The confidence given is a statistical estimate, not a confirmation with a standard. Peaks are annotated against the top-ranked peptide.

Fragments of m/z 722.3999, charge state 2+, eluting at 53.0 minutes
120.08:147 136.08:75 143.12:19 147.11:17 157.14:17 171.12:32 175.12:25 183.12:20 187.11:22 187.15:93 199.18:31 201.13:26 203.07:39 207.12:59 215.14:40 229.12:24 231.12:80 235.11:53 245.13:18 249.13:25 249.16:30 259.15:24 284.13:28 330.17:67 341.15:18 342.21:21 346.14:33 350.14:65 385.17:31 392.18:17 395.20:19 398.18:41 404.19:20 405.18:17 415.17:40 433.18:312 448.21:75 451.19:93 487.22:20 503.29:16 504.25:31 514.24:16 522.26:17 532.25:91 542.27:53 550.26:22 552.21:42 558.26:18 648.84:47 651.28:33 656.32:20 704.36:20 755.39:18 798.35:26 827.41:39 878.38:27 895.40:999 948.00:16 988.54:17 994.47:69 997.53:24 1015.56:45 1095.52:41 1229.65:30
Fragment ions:
147.11 y1 +K
503.29 y4 +ENL
1015.56 y9
1229.65 y11 +DV
215.14 b2 +TL
330.17 b3 +D
187.15 a2
Rank 1: TLDVGDQLVENLK
Conf.: 90%
Chemical formula: C62H106N16O23
Monoisotopic mass: 1442.7617 Da
Bonds covered: 5 of 12
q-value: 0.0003
Observed mass: 1442.785 Da
Order not shown by the fragments: T1-L2, G5-V9, E10-L12
Probably co-isolated: SDFTVPFVC(cam)GC(cam)R, charge 2, m/z 722.83; its peaks: y1 175.12, b2 203.07, b3 350.14, y3 392.18, b4 451.19, b5 550.26, y4 552.21, y5 651.28, y6 798.35, y7 895.40, y8 994.47, y9 1095.52

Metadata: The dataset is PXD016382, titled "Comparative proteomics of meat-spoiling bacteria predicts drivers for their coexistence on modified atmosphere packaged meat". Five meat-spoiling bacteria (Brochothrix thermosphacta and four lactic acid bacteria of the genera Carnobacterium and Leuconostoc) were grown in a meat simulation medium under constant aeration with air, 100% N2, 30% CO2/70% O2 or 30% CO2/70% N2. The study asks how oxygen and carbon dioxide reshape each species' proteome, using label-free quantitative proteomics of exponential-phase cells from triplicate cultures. Sample conditions: material: bacterial cells; medium: meat simulation medium; time: exponential growth phase. Digestion protease: trypsin. Fragmentation was carried out by HCD, with Q Exactive HF-X as the instrument.